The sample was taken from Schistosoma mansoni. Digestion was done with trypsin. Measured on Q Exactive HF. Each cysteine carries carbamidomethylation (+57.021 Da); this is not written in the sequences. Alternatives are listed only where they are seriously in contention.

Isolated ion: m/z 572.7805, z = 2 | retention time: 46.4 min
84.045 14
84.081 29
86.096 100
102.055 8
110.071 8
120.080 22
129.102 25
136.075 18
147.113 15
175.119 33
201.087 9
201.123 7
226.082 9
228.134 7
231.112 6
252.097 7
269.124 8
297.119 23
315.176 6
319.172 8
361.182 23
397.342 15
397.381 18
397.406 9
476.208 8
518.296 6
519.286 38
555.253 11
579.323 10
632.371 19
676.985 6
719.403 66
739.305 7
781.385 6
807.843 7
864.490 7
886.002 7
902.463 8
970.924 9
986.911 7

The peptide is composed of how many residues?
The peptide is 11 residues long.

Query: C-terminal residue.
Arginine, i.e. R.

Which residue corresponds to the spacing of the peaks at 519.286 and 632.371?
The match is leucine or isoleucine (L/I): gap 113.085, residue mass 113.084.

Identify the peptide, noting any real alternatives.
[Gln->pyro-Glu]-QNAESLSIGSR 99%

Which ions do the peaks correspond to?
y1 at 175.119, y3 at 319.172, y5 at 519.286, y6 at 632.371, y7 at 719.403, b2 at 226.082, b3 at 297.119, y9-NH3 at 902.463, a1 at 84.045, a3 at 269.124, int AE at 201.087, int SL at 201.123, imm L/I at 86.096, imm E at 102.055

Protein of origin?
Putative tubulin-specific chaperone B (Tubulin folding cofactor B) (G4V5V7), residues 151 to 161.

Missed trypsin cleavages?
Missed cleavages: none.